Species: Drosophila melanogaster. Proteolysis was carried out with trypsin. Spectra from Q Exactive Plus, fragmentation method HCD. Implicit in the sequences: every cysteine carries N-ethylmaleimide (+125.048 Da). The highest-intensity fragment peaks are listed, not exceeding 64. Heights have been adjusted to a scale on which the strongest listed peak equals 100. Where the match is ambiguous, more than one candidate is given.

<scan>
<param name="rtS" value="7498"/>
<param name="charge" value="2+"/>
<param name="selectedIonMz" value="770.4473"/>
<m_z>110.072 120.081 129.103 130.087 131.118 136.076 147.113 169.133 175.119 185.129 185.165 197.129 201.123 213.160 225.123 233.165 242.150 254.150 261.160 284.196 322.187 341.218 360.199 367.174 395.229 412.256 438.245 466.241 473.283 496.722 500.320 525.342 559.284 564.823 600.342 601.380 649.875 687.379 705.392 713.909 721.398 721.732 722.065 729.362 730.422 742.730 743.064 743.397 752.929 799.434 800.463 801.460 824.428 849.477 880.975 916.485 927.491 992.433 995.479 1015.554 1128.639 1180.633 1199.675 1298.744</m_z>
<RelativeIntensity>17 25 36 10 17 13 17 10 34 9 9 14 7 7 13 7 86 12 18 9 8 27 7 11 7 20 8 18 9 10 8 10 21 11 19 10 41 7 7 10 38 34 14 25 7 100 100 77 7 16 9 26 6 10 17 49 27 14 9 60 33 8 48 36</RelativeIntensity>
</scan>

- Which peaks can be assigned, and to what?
  175.119: y1 +R
360.199: y3 +NA
473.283: y4 +L
601.380: y5 +K
730.422: y6 +E
801.460: y7 +A
916.485: y8 +D
1015.554: y9 +V
1128.639: y10 +L
564.823: y10++
1199.675: y11 +A
600.342: y11++
1298.744: y12 +V
649.875: y12++
713.909: y13++ +Q
242.150: b2 +LQ
341.218: b3 +V
412.256: b4 +A
525.342: b5 +L
705.392: y13-NH3++
225.123: b2-NH3
395.229: b4-NH3
185.129: int(AL)
185.165: int(LV-CO)
213.160: int(LV)
284.196: int(VAL)

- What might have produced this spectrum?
  LQVALVDAEKLNAR (almost certain, 99%)

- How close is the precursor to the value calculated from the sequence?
  Expected m/z 770.4463; deviation +1.3 ppm.

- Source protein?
  Short stop, isoform H (shot, A1Z9J3), residues 8070 to 8083.

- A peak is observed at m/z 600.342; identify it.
  m/z 600.342 is identified as y11++, representing the last 11 residues (ALVDAEKLNAR), charge 2+.